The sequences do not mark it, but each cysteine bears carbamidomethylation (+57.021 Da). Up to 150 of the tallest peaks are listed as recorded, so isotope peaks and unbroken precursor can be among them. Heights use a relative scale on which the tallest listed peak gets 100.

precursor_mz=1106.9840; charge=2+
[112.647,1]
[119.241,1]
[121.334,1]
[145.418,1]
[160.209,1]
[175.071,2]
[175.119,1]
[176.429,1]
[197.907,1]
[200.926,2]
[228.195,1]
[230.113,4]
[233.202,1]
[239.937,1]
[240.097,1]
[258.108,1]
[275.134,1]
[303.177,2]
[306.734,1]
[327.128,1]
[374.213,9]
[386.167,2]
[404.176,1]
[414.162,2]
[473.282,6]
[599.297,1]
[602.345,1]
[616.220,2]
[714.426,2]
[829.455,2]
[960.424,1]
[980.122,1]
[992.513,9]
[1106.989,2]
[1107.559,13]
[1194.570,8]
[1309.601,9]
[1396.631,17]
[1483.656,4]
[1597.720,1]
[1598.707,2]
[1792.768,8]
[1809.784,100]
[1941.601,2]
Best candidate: SSTQPDNSSDSDYDLQVAQR 0.99
Precursor error: +0.8 ppm
Precursor neutral mass: 2211.953 Da
Annotated peaks:
y16	1809.784
y12	1396.631
y8	992.513
y3	374.213
y11	1309.601
y16-NH3	1792.768
y10	1194.570
y4	473.282
TQ internal	230.113
y13	1483.656
y6	714.426
y7	829.455
PDNSSD internal	616.220
y2	303.177
PDNS internal	414.162
b4-H2O	386.167
b2	175.071
y17-H2O++	960.424
b3-H2O	258.108
PDN internal	327.128
b4	404.176
y1	175.119

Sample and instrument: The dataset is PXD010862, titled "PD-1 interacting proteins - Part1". Species sampled: Mus musculus. Experimental condition: material: CD4+ effector T cells; extract: Strep-Tactin affinity purification of PD-1 complexes. The protease used was trypsin. For these measurements the instrument was Orbitrap Fusion Lumos. Fragment m/z values are singly charged equivalents where a charge could be assigned, and as recorded otherwise.